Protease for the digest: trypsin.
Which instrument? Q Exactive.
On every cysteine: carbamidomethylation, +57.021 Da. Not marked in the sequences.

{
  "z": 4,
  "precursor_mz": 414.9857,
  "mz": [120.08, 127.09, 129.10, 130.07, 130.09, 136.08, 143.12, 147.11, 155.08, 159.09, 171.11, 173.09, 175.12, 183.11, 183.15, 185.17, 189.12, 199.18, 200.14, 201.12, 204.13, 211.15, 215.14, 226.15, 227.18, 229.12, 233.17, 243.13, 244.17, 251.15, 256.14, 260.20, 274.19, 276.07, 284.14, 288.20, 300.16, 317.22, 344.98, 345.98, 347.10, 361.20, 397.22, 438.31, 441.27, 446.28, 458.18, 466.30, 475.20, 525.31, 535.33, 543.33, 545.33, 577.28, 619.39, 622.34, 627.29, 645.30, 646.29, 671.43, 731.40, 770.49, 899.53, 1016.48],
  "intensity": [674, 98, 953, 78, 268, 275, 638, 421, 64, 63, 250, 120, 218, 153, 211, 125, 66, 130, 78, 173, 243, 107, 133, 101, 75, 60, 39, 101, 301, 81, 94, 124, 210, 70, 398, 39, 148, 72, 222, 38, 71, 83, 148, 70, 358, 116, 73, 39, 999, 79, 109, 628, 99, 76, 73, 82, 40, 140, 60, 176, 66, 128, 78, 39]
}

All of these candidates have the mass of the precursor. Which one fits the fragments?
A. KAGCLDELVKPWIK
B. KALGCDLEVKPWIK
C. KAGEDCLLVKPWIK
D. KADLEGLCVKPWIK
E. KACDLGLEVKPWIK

It's E: KACDLGLEVKPWIK.

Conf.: 99%
Identified fragments:
- b4, 475.20
- y1-H2O, 129.10
- y4, 543.33
- y1, 147.11
- y7-H2O^2+, 441.27
- y1-NH3, 130.09
- y5, 671.43
- b2-NH3, 183.11
- int PWI, 397.22
- int GLE, 300.16
- b6, 645.30
- y6, 770.49
- y2, 260.20
- y3, 446.28
- y9^2+, 535.33
- b2, 200.14
- y7, 899.53
- b4-NH3, 458.18
- int ACD, 347.10
- Imm-W, 159.09
- b6-H2O, 627.29